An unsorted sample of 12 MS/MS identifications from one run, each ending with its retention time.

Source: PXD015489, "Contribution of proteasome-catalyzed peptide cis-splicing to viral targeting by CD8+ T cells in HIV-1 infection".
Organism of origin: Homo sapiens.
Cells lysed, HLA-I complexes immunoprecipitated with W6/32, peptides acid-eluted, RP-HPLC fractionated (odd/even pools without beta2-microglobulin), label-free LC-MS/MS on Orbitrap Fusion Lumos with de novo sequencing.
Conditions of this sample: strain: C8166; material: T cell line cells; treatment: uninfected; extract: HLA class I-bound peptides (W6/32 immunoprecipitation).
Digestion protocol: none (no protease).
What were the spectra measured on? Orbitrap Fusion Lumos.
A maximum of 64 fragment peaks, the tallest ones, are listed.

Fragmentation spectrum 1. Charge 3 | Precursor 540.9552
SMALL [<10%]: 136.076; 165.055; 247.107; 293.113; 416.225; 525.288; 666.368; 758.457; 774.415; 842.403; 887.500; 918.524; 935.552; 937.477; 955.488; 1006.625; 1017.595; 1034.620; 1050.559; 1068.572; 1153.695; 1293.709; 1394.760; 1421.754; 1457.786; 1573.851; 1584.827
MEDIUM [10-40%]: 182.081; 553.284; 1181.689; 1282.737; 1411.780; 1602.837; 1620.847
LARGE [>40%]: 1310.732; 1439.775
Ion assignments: 182.08: y1 +Y | 842.40: y6 | 955.49: y7 +L | 1068.57: y8 +L | 416.23: b4 | 553.28: b5 +H | 666.37: b6 +L | 935.55: b8 +LR | 1034.62: b9 +V | 1181.69: b10 +F | 1310.73: b11 +E | 1439.78: b12 +E | 293.11: y2-H2O | 937.48: y7-H2O | 1050.56: y8-H2O | 918.52: b8-NH3 | 1017.60: b9-NH3 | 1293.71: b11-NH3 | 1421.75: b12-H2O | 525.29: a5 | 1006.63: a9 | 1153.70: a10 | 1282.74: a11 | 1411.78: a12 | 1620.85: prec | 136.08: Y immonium
Proposed peptide: RSATHLLRVFEEY [99%]
Recorded at 49.3 min

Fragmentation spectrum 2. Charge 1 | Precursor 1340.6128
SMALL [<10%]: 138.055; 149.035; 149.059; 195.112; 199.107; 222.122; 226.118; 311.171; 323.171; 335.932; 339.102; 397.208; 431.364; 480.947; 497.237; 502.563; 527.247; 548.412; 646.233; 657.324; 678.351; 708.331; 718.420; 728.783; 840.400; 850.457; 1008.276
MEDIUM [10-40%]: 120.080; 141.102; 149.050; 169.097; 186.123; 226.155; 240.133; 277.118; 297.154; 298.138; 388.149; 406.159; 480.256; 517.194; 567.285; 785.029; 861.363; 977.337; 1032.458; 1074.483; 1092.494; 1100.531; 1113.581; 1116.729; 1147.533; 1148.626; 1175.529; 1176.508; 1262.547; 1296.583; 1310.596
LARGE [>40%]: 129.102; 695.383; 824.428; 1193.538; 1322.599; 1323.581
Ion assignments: 480.26: y4 | 567.29: y5 +S | 695.38: y6 +K | 824.43: y7 +E | 1100.53: y9 +FE | 388.15: b3 +(pyro)-QEF | 517.19: b4 +E | 646.23: b5 +E | 861.36: b7 +KS | 1074.48: b9 +GR | 1175.53: b10 +T | 678.35: y6-NH3 | 1147.53: a10 | 1322.60: prec-H2O | 1323.58: prec-NH3 | 406.16: internal-EFE | 120.08: F immonium
Proposed peptide: (pyro)-QEFEEKSGRTF [99%]
Recorded at 39.4 min

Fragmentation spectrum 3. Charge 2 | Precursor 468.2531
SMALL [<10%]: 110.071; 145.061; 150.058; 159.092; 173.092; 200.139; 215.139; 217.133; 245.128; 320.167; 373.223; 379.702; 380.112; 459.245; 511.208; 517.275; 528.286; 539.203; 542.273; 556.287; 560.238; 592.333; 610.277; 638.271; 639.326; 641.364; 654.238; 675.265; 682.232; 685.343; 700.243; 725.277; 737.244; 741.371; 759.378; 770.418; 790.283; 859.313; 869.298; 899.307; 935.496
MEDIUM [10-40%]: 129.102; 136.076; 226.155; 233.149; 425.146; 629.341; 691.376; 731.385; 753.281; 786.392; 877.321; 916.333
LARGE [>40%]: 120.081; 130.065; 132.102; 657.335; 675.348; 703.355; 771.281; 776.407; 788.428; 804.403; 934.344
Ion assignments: 132.10: y1 +L | 233.15: y2 +T | 691.38: y6 | 788.43: y7 +P | 245.13: b2 +FP | 373.22: b3 +K | 517.28: b5 +GS | 703.36: b6 +W | 804.40: b7 +T | 215.14: y2-H2O | 770.42: y7-H2O | 685.34: b6-H2O | 786.39: b7-H2O | 217.13: a2 | 776.41: a7 | 459.25: prec-H2O²⁺ | 935.50: prec | 556.29: internal-PKGSW | 657.34: internal-PKGSWT | 120.08: F immonium | 159.09: W immonium
Proposed peptide: FPKGSWTL [99%]
Recorded at 53.7 min

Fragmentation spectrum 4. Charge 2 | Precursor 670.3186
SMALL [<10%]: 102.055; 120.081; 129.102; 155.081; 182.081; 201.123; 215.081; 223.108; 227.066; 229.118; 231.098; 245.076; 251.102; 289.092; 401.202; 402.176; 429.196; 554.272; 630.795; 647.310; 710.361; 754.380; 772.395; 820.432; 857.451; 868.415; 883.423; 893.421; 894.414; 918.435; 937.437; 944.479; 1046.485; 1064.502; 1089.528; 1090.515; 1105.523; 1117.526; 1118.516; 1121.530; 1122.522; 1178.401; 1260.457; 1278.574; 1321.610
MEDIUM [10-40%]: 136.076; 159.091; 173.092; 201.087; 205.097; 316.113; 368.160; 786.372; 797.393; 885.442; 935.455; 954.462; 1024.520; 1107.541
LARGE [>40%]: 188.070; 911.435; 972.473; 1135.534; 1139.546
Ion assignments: 205.10: y1 +W | 368.16: y2 +Y | 710.36: y5 +RVS | 797.39: y6 +S | 911.44: y7 +N | 1024.52: y8 +L | 1139.55: y9 +D | 201.09: b2 +AE | 316.11: b3 +D | 429.20: b4 +L | 786.37: b7 +NSR | 885.44: b8 +V | 972.47: b9 +S | 1135.53: b10 +Y | 893.42: y7-H2O | 894.41: y7-NH3 | 1121.53: y9-H2O | 1122.52: y9-NH3 | 868.42: b8-NH3 | 954.46: b9-H2O | 1117.53: b10-H2O | 1118.52: b10-NH3 | 173.09: a2 | 401.20: a4 | 857.45: a8 | 944.48: a9 | 1107.54: a10 | 201.12: internal-DL-CO | 223.11: internal-SY-CO | 227.07: internal-ED-H2O | 229.12: internal-DL | 245.08: internal-ED | 251.10: internal-SY | 102.06: E immonium | 136.08: Y immonium | 159.09: W immonium
Proposed peptide: AEDLNSRVSYW [99%]
Recorded at 51.2 min

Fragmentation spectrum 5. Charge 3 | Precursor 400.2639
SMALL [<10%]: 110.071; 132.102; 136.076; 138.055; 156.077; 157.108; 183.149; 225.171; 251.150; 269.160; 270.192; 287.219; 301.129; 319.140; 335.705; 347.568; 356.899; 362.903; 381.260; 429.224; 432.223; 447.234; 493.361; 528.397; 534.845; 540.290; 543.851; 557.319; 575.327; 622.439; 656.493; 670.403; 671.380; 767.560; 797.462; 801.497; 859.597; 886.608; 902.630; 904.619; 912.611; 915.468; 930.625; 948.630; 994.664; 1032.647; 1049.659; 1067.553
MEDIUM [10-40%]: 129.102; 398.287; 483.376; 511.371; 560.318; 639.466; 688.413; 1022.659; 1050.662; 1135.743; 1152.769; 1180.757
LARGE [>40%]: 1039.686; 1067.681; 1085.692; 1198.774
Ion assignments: 132.10: y1 +L | 269.16: y2 +H | 432.22: y3 +Y | 560.32: y4 +K | 688.41: y5 +K | 801.50: y6 +L | 270.19: b2 +RI | 398.29: b3 +K | 511.37: b4 +L | 639.47: b5 +K | 767.56: b6 +K | 930.63: b7 +Y | 1067.68: b8 +H | 251.15: y2-H2O | 671.38: y5-NH3 | 381.26: b3-NH3 | 493.36: b4-H2O | 622.44: b5-NH3 | 912.61: b7-H2O | 1050.66: b8-NH3 | 483.38: a4 | 902.63: a7 | 1039.69: a8 | 1198.77: prec | 429.22: internal-KYH | 557.32: internal-KKYH | 110.07: H immonium | 136.08: Y immonium
Proposed peptide: RIKLKKYHL [99%]
Recorded at 27.0 min

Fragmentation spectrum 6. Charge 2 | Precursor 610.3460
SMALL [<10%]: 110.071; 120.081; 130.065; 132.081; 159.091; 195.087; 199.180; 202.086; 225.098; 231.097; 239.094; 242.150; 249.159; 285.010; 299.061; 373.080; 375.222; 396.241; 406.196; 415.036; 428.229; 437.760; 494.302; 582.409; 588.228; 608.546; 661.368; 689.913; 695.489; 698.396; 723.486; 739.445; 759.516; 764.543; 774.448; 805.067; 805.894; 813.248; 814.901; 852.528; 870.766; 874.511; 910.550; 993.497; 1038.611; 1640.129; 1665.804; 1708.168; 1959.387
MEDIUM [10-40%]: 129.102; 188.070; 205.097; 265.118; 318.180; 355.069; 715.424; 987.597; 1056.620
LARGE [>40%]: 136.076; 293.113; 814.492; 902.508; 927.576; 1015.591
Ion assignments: 205.10: y1 +W | 318.18: y2 +L | 715.42: y5 +RLQ | 814.49: y6 +V | 927.58: y7 +I | 1056.62: y8 +E | 293.11: b2 +YE | 406.20: b3 +I | 661.37: b5 +VR | 774.45: b6 +L | 902.51: b7 +Q | 1015.59: b8 +L | 428.23: y3-H2O | 698.40: y5-NH3 | 910.55: y7-NH3 | 1038.61: y8-H2O | 265.12: a2 | 874.51: a7 | 987.60: a8 | 242.15: internal-LQ | 136.08: Y immonium | 159.09: W immonium
Proposed peptide: YEIVRLQLW [99%]
Recorded at 76.0 min

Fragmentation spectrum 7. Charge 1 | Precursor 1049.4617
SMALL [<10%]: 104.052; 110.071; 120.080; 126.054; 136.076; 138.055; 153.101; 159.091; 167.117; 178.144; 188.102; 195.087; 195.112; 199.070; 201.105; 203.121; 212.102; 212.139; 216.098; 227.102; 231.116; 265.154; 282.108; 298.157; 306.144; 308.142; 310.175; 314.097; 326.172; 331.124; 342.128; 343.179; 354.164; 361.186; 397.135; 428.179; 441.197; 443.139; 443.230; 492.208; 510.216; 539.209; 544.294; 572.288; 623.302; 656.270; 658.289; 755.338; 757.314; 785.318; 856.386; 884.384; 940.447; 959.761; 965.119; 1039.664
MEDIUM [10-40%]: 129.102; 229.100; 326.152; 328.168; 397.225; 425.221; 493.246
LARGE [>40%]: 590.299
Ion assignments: 265.15: y2 +VF | 493.25: y4 +PM | 590.30: y5 +P | 216.10: b2 +NT | 331.12: b3 +D | 785.32: b7 | 884.38: b8 +V | 443.14: b4-NH3 | 539.21: b5-H2O | 188.10: a2 | 757.31: a7 | 856.39: a8 | 326.15: internal-PPM | 328.17: internal-PMV | 342.13: internal-DEP | 425.22: internal-PPMV | 104.05: M immonium | 120.08: F immonium
Proposed peptide: NTDEPPMVF [99%]
Recorded at 68.2 min

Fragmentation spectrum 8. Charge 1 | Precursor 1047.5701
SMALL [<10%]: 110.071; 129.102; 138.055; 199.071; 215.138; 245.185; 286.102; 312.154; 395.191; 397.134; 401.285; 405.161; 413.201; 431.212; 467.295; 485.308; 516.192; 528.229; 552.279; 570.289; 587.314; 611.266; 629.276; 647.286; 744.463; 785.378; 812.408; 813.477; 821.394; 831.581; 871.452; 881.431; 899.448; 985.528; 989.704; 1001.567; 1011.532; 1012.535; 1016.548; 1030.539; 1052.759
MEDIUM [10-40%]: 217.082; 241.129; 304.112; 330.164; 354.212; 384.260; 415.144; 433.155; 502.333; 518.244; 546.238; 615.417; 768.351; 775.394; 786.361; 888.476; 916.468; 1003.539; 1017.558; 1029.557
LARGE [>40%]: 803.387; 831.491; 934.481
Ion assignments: 245.19: y2 +LL | 401.29: y3 +R | 502.33: y4 +T | 615.42: y5 +L | 744.46: y6 +E | 831.49: y7 +S | 217.08: b2 +SE | 304.11: b3 +S | 433.16: b4 +E | 546.24: b5 +L | 647.29: b6 +T | 803.39: b7 +R | 916.47: b8 +L | 485.31: y4-NH3 | 813.48: y7-H2O | 415.14: b4-H2O | 528.23: b5-H2O | 629.28: b6-H2O | 785.38: b7-H2O | 786.36: b7-NH3 | 899.45: b8-NH3 | 405.16: a4 | 518.24: a5 | 775.39: a7 | 888.48: a8 | 1029.56: prec-H2O | 1030.54: prec-NH3 | 215.14: internal-LT | 312.15: internal-SEL-H2O | 330.16: internal-SEL | 431.21: internal-SELT
Proposed peptide: SESELTRLL [99%]
Recorded at 57.4 min

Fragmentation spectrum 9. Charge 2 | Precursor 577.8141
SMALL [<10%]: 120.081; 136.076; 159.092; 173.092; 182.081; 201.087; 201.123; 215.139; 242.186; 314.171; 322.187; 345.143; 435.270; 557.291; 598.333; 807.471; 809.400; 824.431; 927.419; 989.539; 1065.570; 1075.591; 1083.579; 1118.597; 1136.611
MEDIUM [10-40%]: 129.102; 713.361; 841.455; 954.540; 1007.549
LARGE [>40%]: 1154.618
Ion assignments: 322.19: y2 +RF | 435.27: y3 +L | 598.33: y4 +Y | 713.36: y5 +D | 841.46: y6 +K | 954.54: y7 +L | 1083.58: y8 +E | 201.09: b2 +AE | 314.17: b3 +L | 557.29: b5 +KD | 989.54: b8 +YLR | 824.43: y6-NH3 | 1065.57: y8-H2O | 173.09: a2 | 1154.62: prec | 242.19: internal-LK | 120.08: F immonium | 136.08: Y immonium
Proposed peptide: AELKDYLRF [99%]
Recorded at 58.1 min

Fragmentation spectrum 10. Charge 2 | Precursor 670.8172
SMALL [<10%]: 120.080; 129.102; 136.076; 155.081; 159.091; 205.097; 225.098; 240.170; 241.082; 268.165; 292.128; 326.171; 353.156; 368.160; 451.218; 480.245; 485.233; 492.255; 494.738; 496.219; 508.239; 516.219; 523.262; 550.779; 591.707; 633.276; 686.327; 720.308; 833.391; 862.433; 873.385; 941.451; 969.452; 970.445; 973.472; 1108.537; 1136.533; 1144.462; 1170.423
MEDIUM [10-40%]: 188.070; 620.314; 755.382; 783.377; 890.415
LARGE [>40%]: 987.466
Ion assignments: 205.10: y1 +W | 368.16: y2 +Y | 496.22: y3 +Q | 633.28: y4 +H | 720.31: y5 +S | 833.39: y6 +L | 890.42: y7 +G | 987.47: y8 +P | 550.78: y9²⁺ +L | 241.08: b2 +(pyro)-QE | 451.22: b4 +LP | 508.24: b5 +G | 973.47: b9 | 1136.53: b10 +Y | 873.39: y7-NH3 | 969.45: y8-H2O | 970.45: y8-NH3 | 485.23: y8-H2O²⁺ | 326.17: a3 | 480.25: a5 | 1108.54: a10 | 155.08: internal-PG | 225.10: internal-SH | 268.17: internal-LPG | 292.13: internal-QY | 353.16: internal-SHQ | 492.26: internal-PGLSH | 516.22: internal-SHQY | 620.31: internal-PGLSHQ | 136.08: Y immonium | 159.09: W immonium
Proposed peptide: (pyro)-QELPGLSHQYW [99%]
Recorded at 80.2 min

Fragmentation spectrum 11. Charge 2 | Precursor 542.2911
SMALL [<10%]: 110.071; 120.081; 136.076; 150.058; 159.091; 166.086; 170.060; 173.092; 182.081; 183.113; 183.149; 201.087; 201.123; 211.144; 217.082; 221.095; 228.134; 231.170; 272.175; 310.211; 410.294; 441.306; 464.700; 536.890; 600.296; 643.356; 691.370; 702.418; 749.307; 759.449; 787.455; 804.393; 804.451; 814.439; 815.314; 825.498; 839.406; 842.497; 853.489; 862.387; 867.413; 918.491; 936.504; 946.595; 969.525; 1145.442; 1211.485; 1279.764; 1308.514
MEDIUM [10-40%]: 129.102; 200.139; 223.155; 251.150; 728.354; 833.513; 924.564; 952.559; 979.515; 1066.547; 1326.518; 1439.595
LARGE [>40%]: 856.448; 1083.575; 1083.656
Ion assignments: 166.09: y1 +F | 600.30: y4 +RFM | 728.35: y5 +Q | 856.45: y6 +K | 969.53: y7 +I | 228.13: b2 +NI | 787.46: b6 | 918.49: b7 +M | 200.14: a2 | 1083.58: prec | 120.08: F immonium
Proposed peptide: NIKQRFMF [99%]
Recorded at 40.6 min

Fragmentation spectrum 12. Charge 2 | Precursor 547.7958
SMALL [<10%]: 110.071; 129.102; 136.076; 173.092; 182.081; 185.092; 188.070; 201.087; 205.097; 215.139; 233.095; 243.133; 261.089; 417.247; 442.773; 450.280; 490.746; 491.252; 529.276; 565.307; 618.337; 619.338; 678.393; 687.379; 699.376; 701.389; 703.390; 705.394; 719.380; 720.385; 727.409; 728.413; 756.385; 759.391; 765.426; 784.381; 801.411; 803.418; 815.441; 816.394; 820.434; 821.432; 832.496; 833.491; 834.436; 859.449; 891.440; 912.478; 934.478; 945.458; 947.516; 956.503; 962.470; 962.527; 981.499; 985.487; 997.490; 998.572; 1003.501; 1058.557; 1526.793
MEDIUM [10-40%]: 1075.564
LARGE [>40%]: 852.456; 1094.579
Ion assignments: 450.28: y3 +RKF | 565.31: y4 +D | 678.39: y5 +L | 765.43: y6 +S | 852.46: y7 +S | 981.50: y8 +E | 491.25: y8²⁺ | 243.13: b2 +LE | 801.41: b7 | 784.38: b7-NH3 | 912.48: b8-NH3 | 215.14: a2 | 1094.58: prec
Proposed peptide: LESSLDRKF [99%]
Recorded at 31.6 min